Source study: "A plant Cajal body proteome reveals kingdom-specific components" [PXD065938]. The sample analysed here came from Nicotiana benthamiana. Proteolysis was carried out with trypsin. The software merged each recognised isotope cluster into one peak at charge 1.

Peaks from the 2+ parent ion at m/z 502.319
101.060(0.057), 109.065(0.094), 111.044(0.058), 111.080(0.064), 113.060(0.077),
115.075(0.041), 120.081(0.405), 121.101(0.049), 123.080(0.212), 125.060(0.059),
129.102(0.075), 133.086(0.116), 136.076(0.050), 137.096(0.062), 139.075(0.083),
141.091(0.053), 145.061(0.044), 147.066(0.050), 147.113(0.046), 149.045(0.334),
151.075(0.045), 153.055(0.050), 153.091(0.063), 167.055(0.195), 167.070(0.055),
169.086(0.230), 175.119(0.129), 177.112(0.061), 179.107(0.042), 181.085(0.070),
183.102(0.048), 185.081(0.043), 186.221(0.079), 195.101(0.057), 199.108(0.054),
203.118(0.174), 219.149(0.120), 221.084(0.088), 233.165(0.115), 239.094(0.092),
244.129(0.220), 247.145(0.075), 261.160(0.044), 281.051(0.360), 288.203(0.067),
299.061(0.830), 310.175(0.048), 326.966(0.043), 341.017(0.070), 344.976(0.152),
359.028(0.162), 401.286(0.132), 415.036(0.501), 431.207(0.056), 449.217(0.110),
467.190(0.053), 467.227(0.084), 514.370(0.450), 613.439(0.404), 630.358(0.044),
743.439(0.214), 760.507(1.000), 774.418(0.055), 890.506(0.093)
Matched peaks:
* 175.119 = y1
* 288.203 = y2
* 401.286 = y3
* 514.370 = y4
* 613.439 = y5
* 760.507 = y6
* 145.061 = b2
* 244.129 = b3
* 120.081 = Imm-F
ID: SGVFVLLLR - 99%
Mods: none
Theoretical neutral mass: 1002.6226 Da
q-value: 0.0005